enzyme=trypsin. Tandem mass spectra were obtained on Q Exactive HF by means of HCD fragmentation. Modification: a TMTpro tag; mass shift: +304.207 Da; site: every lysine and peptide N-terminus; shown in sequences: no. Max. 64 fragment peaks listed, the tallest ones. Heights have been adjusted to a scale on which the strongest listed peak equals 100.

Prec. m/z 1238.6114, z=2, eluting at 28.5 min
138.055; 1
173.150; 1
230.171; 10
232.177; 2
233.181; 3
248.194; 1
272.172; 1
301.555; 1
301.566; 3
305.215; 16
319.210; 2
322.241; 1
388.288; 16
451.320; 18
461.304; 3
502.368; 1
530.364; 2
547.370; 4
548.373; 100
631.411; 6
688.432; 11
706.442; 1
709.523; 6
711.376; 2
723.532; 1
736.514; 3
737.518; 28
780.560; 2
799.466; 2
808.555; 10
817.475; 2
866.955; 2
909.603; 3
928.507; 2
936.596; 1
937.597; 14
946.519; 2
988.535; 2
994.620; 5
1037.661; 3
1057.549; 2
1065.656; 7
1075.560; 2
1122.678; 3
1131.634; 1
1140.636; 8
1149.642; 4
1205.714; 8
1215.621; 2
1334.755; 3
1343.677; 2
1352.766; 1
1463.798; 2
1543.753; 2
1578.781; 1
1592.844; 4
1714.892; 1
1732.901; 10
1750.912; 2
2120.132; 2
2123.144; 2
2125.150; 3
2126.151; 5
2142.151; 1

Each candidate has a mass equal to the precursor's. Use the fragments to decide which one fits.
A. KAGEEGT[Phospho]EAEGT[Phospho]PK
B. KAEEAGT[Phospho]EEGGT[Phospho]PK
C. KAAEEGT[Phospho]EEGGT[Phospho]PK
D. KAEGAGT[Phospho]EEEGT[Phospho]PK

Answer: D
The number of matched b and y ions is 5 for A, 5 for B, 4 for C and 8 for D.

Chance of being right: 99%
Labelled peaks: y1 (451.32); y2 (548.37); b1 (737.52); b2 (808.56); b3 (937.60); b4 (994.62); b5 (1065.66); b6 (1122.68); y2-H2O (530.36); y3-H3PO4 (631.41); y3-H2O (711.38); y4-H3PO4 (688.43); y5-H3PO4 (817.48); y6-H3PO4 (946.52); y7-H3PO4 (1075.56); b7-H3PO4 (1205.71); b8-H3PO4 (1334.76); b9-H3PO4 (1463.80); b10-H3PO4 (1592.84); a1 (709.52); a2 (780.56); a3 (909.60); a5 (1037.66); tag ion (305.22)